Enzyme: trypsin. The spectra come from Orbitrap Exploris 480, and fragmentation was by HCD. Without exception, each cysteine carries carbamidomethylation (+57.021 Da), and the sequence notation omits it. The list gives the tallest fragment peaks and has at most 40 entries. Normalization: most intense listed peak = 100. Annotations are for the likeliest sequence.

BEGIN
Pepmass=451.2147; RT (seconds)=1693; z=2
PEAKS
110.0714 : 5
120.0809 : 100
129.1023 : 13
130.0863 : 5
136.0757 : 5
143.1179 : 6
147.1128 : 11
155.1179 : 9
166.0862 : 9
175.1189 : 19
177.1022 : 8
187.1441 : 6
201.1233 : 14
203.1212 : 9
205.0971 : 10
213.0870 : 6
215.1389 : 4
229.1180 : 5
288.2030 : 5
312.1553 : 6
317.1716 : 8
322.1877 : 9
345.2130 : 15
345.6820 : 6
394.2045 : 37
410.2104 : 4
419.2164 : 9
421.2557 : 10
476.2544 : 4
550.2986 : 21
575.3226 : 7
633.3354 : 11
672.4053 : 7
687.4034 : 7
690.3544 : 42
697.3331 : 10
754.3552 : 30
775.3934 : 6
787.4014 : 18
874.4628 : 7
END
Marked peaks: 120.0809 is imm(F), 175.1189 is y1, 177.1022 is a2, 201.1233 is EV-CO internal, 205.0971 is b2, 229.1180 is EV internal, 322.1877 is y2, 419.2164 is p-CH4SO(2+), 421.2557 is y3, 550.2986 is y4, 633.3354 is y5-CH4SO, 690.3544 is y6-CH4SO, 697.3331 is y5, 754.3552 is y6
Sequences that fit: {"FGM[+15.9949]EVFR": "confident, 99%"}
Modifications: oxidation on M3 | Chemical formula: C41H60N10O11S | Calculated monoisotopic mass: 900.4164 Da | Precursor mass error: -1.7 ppm | Cleavages seen: 6 of 6 | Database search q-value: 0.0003 | Observed mass: 900.415 Da | Order not shown by the fragments: none